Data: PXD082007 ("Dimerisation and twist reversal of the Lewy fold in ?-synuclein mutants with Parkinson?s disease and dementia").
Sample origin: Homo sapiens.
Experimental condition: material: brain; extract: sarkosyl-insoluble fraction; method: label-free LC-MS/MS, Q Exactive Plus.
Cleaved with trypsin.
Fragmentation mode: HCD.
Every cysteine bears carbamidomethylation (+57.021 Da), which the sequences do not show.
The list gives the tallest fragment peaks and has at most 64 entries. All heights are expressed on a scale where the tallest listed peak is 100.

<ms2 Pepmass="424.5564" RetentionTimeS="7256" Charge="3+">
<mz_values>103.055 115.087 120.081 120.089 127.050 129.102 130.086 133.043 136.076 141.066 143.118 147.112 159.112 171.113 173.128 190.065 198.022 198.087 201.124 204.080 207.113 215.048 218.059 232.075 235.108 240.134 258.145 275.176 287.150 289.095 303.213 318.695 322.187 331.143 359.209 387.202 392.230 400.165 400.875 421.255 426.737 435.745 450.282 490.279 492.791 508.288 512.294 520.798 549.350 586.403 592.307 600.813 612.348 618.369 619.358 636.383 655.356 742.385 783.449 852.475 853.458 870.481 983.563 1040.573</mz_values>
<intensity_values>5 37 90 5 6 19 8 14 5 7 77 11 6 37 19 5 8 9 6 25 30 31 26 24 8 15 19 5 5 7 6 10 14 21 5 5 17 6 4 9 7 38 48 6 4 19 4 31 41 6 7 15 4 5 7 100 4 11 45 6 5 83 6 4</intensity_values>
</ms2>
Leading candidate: ACGLSFSVFRK
Estimated probability: 0.99
PTMs: only the fixed ones
Precursor error: -1.5 ppm
Intensity explained: 81%
Bond coverage: 10 of 10
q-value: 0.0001
Protein: E3 ubiquitin-protein ligase RNF34 (RNF34, Q969K3)
Residues: 64-74
Organism: Homo sapiens
Precursor neutral mass: 1270.647 Da
Labelled peaks: immonium F = 120.08; y1-H2O = 129.10; y1-NH3 = 130.09; immonium C(cam) = 133.04; GL-CO internal = 143.12; y1 = 147.11; GL internal = 171.11; LS-CO internal = 173.13; CG-CO internal = 190.07; LS internal = 201.12; a2 = 204.08; SF-CO internal = 207.11; CG internal = 218.06; b2 = 232.08; SF internal = 235.11; GLS-H2O internal = 240.13; GLS internal = 258.15; y4 2+ = 275.18; b3 = 289.10; y2 = 303.21; y5 2+ = 318.70; CGL internal = 331.14; y6 2+ = 392.23; y10 3+ = 400.88; y7-H2O 2+ = 426.74; y7 2+ = 435.75; y3 = 450.28; SVFR internal = 490.28; y9 2+ = 520.80; y4 = 549.35; y10 2+ = 600.81; y5-H2O = 618.37; y5-NH3 = 619.36; y5 = 636.38; y6 = 783.45; y7-H2O = 852.48; y7-NH3 = 853.46; y7 = 870.48; y8 = 983.56